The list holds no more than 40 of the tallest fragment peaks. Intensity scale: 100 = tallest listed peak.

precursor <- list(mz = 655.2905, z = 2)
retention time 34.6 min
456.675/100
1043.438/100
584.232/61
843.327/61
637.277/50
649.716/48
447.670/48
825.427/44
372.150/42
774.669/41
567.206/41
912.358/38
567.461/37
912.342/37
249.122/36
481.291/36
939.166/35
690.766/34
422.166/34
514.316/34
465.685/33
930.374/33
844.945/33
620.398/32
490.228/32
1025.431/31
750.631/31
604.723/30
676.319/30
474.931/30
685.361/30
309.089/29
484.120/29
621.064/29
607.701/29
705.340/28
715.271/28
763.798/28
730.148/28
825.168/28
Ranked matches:
1) QADGPDMQSLFT [high, 99%]
Mods: none | Calculated mass: 1308.5656 Da | Mass error: +0.6 ppm | Neutral mass: 1308.566 Da | Stretches of unproven order: Q1-G4, P5-D6, S9-L10, F11-T12
Assigned peaks: 249.122: y(2)-H2O; 372.150: b(4); 567.206: b(6)-NH3; 584.232: b(6); 715.271: b(7); 843.327: b(8); 912.358: b(9)-H2O; 1025.431: b(10)-H2O; 1043.438: b(10)

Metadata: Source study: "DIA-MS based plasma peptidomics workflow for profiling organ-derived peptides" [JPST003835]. Source organism: Mus musculus. Conditions of this sample: material: kidney; extract: endogenous peptide extract. The samples were not digested with a protease. MS instrument: timsTOF HT.